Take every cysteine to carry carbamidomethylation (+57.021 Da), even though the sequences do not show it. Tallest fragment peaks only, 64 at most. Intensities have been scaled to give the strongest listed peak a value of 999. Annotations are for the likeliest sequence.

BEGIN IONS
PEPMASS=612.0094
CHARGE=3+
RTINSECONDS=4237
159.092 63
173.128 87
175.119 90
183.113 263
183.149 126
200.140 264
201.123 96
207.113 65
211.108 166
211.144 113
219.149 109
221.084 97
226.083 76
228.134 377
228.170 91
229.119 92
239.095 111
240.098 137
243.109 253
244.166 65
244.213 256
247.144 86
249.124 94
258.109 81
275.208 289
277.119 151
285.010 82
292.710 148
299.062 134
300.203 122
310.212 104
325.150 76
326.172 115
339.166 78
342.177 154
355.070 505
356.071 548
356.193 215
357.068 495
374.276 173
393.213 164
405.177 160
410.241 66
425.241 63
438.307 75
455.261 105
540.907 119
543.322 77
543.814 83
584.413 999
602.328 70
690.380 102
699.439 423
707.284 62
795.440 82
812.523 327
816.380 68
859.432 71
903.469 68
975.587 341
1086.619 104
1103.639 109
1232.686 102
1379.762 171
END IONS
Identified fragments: internal PI-CO at 183.149 | a2 at 200.140 | internal ID-CO at 201.123 | b2-NH3 at 211.108 | internal PI at 211.144 | internal VF-CO at 219.149 | b2 at 228.134 | internal VK at 228.170 | internal ID at 229.119 | internal EQ-H2O at 240.098 | internal NQ at 243.109 | internal VF at 247.144 | internal FE-CO at 249.124 | internal EQ at 258.109 | y2 at 275.208 | internal FE at 277.119 | y5++ at 292.710 | internal PIV at 310.212 | internal IDP at 326.172 | b3-NH3 at 339.166 | internal NQV at 342.177 | b3 at 356.193 | y3 at 374.276 | internal FEQ at 405.177 | internal DPIV at 425.241 | internal PIVK at 438.307 | b4 at 455.261 | y9-H2O++ at 543.322 | y9-NH3++ at 543.814 | y5 at 584.413 | b5 at 602.328 | y11++ at 690.380 | y6 at 699.439 | y7 at 812.523 | b7 at 859.432 | y8 at 975.587 | y9-NH3 at 1086.619 | y9 at 1103.639 | y10 at 1232.686 | y11 at 1379.762
Peptide call: LNQVFEQYIDPIVKK
Certainty: very high, 99%
Next best: none
Formula: C86H136N20O24
Mass error: +1.5 ppm
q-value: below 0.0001
Protein: Nitrogen fixation protein NifU (EHI_049620, A0A8U0WQ51)
Order not fixed by the main ion series: L1-N2, P11-I12

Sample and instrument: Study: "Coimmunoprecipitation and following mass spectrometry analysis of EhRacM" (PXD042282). The origin of the sample is Entamoeba histolytica HM-1:IMSS. Sample conditions: strain: HM-1:IMSS; material: trophozoites; genotype: HA-EhRacM overexpression; treatment: DSP crosslinking; medium: BIS medium; extract: anti-HA co-immunoprecipitation eluate. For digestion, trypsin was used. MS instrument: Orbitrap Fusion Lumos.